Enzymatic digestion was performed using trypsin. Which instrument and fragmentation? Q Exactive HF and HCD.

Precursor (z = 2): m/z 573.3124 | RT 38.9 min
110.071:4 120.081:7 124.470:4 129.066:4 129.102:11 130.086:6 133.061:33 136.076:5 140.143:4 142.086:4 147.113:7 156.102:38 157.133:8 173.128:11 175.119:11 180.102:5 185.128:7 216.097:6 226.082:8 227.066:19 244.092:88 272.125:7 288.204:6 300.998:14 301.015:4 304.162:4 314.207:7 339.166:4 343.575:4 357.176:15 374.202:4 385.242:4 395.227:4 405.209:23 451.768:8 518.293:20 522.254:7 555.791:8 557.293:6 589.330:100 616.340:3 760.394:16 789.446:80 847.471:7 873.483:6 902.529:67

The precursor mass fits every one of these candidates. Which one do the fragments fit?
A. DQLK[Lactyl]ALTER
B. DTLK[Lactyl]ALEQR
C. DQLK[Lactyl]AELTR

(A)

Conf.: 0.90
Peak labels:
  589.330 y5
  244.092 b2
  789.446 y6
  902.529 y7
  405.209 y3
  518.293 y4
  227.066 b2-17
  357.176 b3
  175.119 y1
  451.768 y7^2+
  226.082 b2-18
  157.133 internal AL-28
  185.128 internal AL
  314.207 internal LK[Lactyl]
  216.097 a2
  557.293 b4
  385.242 internal LK[Lactyl]A
  395.227 y6^2+
  304.162 y2
  339.166 b3-18